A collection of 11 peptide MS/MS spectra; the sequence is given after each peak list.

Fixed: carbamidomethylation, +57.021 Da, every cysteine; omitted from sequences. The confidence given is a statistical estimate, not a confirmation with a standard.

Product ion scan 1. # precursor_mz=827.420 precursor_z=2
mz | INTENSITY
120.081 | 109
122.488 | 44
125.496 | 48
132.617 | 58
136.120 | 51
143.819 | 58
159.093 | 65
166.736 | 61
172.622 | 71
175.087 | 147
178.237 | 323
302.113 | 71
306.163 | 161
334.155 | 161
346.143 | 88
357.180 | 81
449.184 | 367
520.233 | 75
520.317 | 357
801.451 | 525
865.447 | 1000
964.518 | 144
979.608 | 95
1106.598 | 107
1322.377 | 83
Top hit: FWDVAAVPM[+15.9949]TPLYK
Confidence: good, 90%
Also possible: -
Formula: C80H116N16O20S | Observed mass: 1652.825 Da
Peak identities:
  865.447 y7
  801.451 y7-CH4SO
  449.184 b3
  520.317 y4
  306.163 a2
  334.155 b2
  964.518 y8
  120.081 immonium F
  1106.598 y10
  346.143 internal-PM[+15.9949]T
  357.180 internal-DVAA
  302.113 internal-WD
  159.093 immonium W

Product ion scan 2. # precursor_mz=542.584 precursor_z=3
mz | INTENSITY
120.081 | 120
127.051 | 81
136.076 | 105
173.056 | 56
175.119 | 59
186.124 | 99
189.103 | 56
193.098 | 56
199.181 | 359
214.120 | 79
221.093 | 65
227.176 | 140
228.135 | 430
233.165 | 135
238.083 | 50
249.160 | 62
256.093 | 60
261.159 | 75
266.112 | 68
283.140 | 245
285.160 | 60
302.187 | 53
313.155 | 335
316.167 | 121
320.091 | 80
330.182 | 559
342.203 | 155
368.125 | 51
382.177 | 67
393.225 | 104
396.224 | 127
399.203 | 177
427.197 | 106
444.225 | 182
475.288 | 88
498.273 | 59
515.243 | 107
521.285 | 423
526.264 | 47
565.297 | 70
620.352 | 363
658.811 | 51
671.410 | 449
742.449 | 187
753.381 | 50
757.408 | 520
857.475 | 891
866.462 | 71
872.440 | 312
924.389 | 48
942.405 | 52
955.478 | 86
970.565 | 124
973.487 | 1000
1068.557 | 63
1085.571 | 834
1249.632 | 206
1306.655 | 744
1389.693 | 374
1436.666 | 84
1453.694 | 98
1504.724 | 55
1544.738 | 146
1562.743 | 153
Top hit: GDM[+15.9949]GYITDHVQFAR
Confidence: firm, 99%
Also possible: -
Formula: C70H104N20O23S | Observed mass: 1624.730 Da
Peak identities:
  973.487 y8
  1306.655 y11
  757.408 y6
  521.285 y4
  1389.693 y12-CH4SO
  620.352 y5
  872.440 y7
  1249.632 y10
  120.081 immonium F
  136.076 immonium Y
  393.225 y3
  1453.694 y12
  955.478 y8-H2O
  1436.666 y12-NH3
  320.091 b3
  1068.557 y9-H2O
  256.093 b3-CH4SO
  175.119 y1
  173.056 b2
  1504.724 y13-CH4SO
  368.125 internal-M[+15.9949]GY

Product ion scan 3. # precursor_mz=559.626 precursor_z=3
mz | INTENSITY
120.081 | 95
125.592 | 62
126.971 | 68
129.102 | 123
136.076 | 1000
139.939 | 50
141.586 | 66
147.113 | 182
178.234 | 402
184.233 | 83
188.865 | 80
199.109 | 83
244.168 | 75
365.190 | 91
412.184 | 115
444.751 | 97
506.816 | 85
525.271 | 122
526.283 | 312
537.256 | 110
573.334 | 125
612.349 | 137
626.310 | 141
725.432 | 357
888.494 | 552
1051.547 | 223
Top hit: TPEGQIYYLNHITK
Confidence: good, 90%
Also possible: -
Formula: C77H117N19O23 | Observed mass: 1675.856 Da
Peak identities:
  136.076 immonium Y
  888.494 y7
  725.432 y6
  526.283 y8++
  1051.547 y8
  147.113 y1
  626.310 b6
  612.349 y5
  129.102 y1-H2O
  525.271 internal-PEGQI
  412.184 internal-PEGQ
  444.751 y7++
  199.109 b2

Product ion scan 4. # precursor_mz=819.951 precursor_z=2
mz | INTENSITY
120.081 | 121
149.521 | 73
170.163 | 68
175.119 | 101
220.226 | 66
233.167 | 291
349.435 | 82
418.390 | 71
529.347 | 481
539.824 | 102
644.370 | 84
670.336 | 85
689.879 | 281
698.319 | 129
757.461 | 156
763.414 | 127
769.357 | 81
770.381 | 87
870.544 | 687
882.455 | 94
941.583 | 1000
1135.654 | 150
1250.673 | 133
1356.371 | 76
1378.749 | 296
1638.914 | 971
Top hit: LFGADGHALIDLLQR
Confidence: firm, 99%
Also possible: -
Formula: C74H119N21O21 | Observed mass: 1637.887 Da
Peak identities:
  941.583 y8
  870.544 y7
  529.347 y4
  1378.749 y13
  233.167 a2
  689.879 y13++
  757.461 y6
  1135.654 y10
  1250.673 y11
  698.319 b7
  763.414 y14++
  120.081 immonium F
  539.824 y9++
  175.119 y1
  882.455 b9
  670.336 a7
  644.370 y5
  769.357 b8

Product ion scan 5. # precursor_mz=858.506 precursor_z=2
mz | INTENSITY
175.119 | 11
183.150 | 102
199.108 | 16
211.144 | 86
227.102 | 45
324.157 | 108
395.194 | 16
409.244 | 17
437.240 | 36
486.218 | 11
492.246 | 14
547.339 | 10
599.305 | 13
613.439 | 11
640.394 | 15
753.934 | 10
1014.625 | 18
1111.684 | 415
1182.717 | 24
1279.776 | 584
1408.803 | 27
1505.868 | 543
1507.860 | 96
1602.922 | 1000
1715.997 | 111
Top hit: LPPEPAPGSGTVVLLIR
Confidence: firm, 99%
Also possible: -
Formula: C79H134N20O22 | Observed mass: 1714.997 Da
Peak identities:
  1602.922 y16
  1279.776 y13
  1505.868 y15
  1111.684 y11
  1715.997 precursor
  324.157 internal-PPE
  183.150 a2
  211.144 b2
  227.102 internal-PE
  437.240 b4
  1408.803 y14
  1182.717 y12
  1014.625 y10
  409.244 a4
  199.108 internal-PE-CO
  395.194 internal-PEPA
  640.394 y13++
  492.246 internal-PPEPA
  175.119 y1
  613.439 y5
  547.339 y11-H2O++

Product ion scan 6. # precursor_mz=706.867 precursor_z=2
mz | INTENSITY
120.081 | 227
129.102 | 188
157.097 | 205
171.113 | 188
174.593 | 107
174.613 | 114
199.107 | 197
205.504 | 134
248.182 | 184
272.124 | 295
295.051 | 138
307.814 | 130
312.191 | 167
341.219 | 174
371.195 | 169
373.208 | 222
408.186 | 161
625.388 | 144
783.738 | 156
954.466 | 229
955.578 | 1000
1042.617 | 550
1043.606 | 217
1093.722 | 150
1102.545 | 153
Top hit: TPLFWFFTPEK
Confidence: good, 90%
Also possible: -
Formula: C73H97N13O16 | Observed mass: 1411.719 Da
Peak identities:
  954.466 y7
  120.081 immonium F
  373.208 y3
  199.107 b2
  129.102 y1-H2O
  171.113 a2
  312.191 b3

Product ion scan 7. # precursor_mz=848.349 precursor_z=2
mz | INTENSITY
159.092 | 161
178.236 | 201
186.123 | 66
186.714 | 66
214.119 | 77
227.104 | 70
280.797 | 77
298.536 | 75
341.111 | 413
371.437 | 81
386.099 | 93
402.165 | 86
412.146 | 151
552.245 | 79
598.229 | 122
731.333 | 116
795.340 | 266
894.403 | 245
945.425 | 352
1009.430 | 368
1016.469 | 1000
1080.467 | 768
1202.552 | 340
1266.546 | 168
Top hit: EGGDAWADVQDEM[+15.9949]TR
Confidence: good, 90%
Also possible: -
Formula: C68H102N20O29S | Observed mass: 1694.683 Da
Peak identities:
  1016.469 y9-CH4SO
  1080.467 y9
  341.111 b4-H2O
  1009.430 y8
  945.425 y8-CH4SO
  1202.552 y10-CH4SO
  795.340 y6
  894.403 y7
  1266.546 y10
  159.092 immonium W
  412.146 b5-H2O
  598.229 b6-H2O
  731.333 y6-CH4SO
  552.245 y4

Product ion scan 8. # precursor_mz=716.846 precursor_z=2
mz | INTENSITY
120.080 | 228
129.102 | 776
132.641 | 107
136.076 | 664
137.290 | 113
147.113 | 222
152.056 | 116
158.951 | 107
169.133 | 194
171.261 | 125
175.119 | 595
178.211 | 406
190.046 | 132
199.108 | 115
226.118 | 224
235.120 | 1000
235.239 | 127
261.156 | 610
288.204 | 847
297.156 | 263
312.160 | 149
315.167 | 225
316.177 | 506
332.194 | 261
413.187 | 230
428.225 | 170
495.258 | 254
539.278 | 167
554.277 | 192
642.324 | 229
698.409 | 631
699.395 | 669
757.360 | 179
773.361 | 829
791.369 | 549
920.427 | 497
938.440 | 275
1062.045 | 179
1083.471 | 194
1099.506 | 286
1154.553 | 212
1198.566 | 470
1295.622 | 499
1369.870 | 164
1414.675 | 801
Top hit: HPVDNIDFYANK
Confidence: firm, 99%
Also possible: -
Formula: C65H93N17O20 | Observed mass: 1431.677 Da
Peak identities:
  235.120 b2
  773.361 b7-H2O
  129.102 y1-H2O
  136.076 immonium Y
  261.156 y2
  791.369 b7
  316.177 b3-H2O
  1295.622 y11
  920.427 b8-H2O
  1198.566 y10
  1099.506 y9
  938.440 b8
  332.194 y3
  495.258 y4
  642.324 y5
  120.080 immonium F
  315.167 y3-NH3
  147.113 y1
  757.360 y6

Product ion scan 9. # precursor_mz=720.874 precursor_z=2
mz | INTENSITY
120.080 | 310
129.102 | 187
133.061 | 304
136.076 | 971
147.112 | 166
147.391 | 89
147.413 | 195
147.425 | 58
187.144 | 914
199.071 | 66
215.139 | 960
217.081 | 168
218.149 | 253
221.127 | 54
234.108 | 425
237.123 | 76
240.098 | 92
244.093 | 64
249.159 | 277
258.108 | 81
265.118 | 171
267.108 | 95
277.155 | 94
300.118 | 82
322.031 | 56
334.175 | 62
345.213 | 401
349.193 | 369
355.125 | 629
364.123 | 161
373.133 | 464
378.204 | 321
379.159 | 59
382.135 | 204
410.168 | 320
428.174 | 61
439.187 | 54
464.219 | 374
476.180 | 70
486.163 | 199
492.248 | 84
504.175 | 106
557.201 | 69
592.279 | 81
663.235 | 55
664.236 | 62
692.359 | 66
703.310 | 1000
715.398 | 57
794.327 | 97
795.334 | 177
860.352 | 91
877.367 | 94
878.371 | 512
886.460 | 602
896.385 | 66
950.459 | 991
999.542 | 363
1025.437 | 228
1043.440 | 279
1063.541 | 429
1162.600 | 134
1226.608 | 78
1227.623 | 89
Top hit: TLYLGNSSLM[+15.9949]PTK
Confidence: firm, 99%
Also possible: -
Formula: C63H105N15O21S | Observed mass: 1439.733 Da
Peak identities:
  950.459 y9
  136.076 immonium Y
  215.139 b2
  187.144 a2
  886.460 y9-CH4SO
  1063.541 y10
  345.213 y3
  999.542 y10-CH4SO
  378.204 b3
  129.102 y1-H2O
  147.112 y1
  492.248 y4
  1226.608 y11
  692.359 y6
  334.175 internal-YLG
  715.398 y7-CH4SO

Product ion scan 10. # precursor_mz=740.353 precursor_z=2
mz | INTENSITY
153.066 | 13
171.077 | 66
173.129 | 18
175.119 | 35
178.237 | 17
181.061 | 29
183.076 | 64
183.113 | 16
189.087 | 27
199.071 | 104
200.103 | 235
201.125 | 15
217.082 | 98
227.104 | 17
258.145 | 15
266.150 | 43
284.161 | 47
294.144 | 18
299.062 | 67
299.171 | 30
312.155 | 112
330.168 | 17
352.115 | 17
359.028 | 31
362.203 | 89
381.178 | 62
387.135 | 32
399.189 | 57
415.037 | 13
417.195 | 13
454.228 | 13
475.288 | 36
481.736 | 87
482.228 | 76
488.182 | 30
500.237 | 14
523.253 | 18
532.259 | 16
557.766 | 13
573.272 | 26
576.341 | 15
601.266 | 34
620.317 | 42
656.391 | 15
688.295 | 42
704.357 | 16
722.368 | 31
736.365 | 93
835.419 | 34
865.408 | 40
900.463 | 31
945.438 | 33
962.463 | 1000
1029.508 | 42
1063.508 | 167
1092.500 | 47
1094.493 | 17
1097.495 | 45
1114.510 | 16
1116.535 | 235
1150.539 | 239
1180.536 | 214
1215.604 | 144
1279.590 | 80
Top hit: ESLSTPECTLSQK
Confidence: firm, 99%
Also possible: -
Formula: C60H102N16O25S | Observed mass: 1478.691 Da
Peak identities:
  962.463 y8
  1150.539 y10
  1063.508 y9
  312.155 b3-H2O
  199.071 b2-H2O
  217.082 b2
  736.365 y6
  362.203 y3
  481.736 y8++
  399.189 b4-H2O
  688.295 internal-PECTLS
  865.408 y7
  475.288 y4
  601.266 internal-PECTL
  945.438 y8-NH3
  387.135 internal-PEC
  488.182 internal-TPEC
  189.087 a2
  523.253 y9-H2O++
  173.129 internal-SL-CO
  227.104 internal-PE
  330.168 b3
  183.113 internal-SL-H2O
  532.259 y9++
  201.125 internal-SL
  258.145 y2-NH3
  576.341 y5
  500.237 b5-H2O
  417.195 b4

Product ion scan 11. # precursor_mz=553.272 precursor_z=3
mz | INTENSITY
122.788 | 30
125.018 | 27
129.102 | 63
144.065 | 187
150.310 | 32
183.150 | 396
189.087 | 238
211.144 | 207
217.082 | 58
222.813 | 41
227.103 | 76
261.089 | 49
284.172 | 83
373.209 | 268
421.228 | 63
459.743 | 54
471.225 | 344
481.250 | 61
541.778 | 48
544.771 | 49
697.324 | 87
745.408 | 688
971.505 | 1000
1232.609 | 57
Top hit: DTPIMEPEPQVHHK
Confidence: good, 90%
Also possible: -
Formula: C72H112N20O23S | Observed mass: 1656.794 Da
Peak identities:
  971.505 y8
  745.408 y6
  183.150 internal-PI-CO
  471.225 internal-PIME
  373.209 y6++
  189.087 a2
  211.144 internal-PI
  697.324 internal-PIMEPE
  284.172 y2
  227.103 internal-EP
  421.228 y3
  129.102 y1-H2O
  481.250 y12+++
  217.082 b2
  261.089 internal-ME

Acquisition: Species listed for the study: Spodoptera frugiperda and Trichoplusia ni. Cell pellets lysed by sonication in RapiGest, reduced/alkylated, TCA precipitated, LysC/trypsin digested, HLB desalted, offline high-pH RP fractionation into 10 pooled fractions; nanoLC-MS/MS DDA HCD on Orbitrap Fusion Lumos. Proteolysis: trypsin. Charge deconvolution was applied to those fragments whose charge was readable.